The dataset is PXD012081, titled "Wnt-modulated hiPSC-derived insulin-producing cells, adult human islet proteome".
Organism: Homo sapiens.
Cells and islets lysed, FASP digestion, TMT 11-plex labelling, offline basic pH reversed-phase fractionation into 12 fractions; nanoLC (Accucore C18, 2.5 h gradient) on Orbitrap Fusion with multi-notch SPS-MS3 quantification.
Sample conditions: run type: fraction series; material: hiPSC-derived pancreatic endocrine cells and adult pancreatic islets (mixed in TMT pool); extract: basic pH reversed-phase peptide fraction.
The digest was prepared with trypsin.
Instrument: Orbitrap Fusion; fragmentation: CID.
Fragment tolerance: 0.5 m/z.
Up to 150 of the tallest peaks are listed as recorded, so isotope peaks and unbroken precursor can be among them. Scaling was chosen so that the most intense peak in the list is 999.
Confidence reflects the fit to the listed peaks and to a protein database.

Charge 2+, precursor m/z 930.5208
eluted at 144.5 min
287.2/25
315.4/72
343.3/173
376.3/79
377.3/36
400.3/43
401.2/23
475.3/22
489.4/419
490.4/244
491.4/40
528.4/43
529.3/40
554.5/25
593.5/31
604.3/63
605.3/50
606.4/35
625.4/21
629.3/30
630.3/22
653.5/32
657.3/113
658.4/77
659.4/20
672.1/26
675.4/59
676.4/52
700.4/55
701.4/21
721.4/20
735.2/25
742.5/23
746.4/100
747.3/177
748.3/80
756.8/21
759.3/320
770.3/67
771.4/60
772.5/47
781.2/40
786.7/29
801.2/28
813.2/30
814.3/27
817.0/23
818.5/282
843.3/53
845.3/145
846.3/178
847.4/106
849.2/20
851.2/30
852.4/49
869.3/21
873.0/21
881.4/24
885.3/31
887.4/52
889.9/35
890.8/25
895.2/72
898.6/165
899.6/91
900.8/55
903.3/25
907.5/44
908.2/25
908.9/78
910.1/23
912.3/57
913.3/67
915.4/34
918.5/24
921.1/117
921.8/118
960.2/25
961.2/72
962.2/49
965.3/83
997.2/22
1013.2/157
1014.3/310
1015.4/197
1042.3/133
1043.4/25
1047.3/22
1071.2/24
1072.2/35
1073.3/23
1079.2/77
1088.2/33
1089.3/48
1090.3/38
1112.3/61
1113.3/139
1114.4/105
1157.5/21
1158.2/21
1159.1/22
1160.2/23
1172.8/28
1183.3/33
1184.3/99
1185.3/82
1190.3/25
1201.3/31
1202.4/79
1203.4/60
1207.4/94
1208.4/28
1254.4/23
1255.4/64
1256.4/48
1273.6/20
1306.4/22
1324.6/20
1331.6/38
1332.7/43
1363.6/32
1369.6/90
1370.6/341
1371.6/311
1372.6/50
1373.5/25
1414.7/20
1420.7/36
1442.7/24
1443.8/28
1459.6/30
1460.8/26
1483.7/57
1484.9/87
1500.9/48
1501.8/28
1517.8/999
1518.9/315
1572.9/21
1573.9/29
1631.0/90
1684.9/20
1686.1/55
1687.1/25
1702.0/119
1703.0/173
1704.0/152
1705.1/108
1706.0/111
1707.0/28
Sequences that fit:
1) [TMT6plex]-LPGGVQNFPQFSALR, probability 99%
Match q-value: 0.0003
Source protein: E3 ubiquitin-protein ligase HUWE1 (HUWE1, Q7Z6Z7)
Taxon: Homo sapiens
Measured neutral mass: 1859.027 Da
Ion assignments: b1+ at 343.3; b4+ at 554.5; y5+ at 593.5; a5+ at 625.4; b5+ at 653.5; y6+ at 721.4; y14++ at 759.3; y7+ at 818.5; prec-H2O++ at 921.8; y8+ at 965.3; y10+ at 1207.4; y10+ isotope at 1208.4; b11+ at 1414.7; y13+ at 1420.7; b12-H2O+ at 1483.7; b12-NH3+ at 1484.9; y14+ at 1517.8; y14+ isotope at 1518.9; b13+ at 1572.9; b14+ at 1686.1; b14+ isotope at 1687.1